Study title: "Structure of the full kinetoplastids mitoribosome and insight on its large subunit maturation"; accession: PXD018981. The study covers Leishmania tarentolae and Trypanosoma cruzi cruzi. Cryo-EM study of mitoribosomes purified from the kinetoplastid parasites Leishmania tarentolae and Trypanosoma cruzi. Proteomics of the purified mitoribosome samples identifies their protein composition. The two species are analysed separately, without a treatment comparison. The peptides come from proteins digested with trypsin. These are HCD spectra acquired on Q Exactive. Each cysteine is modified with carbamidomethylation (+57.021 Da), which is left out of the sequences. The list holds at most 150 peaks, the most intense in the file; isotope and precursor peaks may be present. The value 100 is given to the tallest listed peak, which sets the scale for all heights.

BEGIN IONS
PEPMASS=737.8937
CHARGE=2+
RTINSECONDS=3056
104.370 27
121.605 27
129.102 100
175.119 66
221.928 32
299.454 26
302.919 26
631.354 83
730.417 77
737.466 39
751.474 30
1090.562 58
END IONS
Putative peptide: KANATCVVGGASAIR (90%)
Mass error: +0.4 ppm
Cleavages seen: 4 of 14
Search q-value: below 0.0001
Protein: tRNA/rRNA methyltransferase SpoU type domain-containing protein (LtaPh_2418100, A0A640KIY7)
Protein's organism: Leishmania tarentolae
Measured neutral mass: 1473.773 Da
Residues the ladder does not order: K1-A4, T5-V7, G9-I14
Ions assigned: 175.119 [y1] | 631.354 [y7] | 730.417 [y8] | 1090.562 [y11]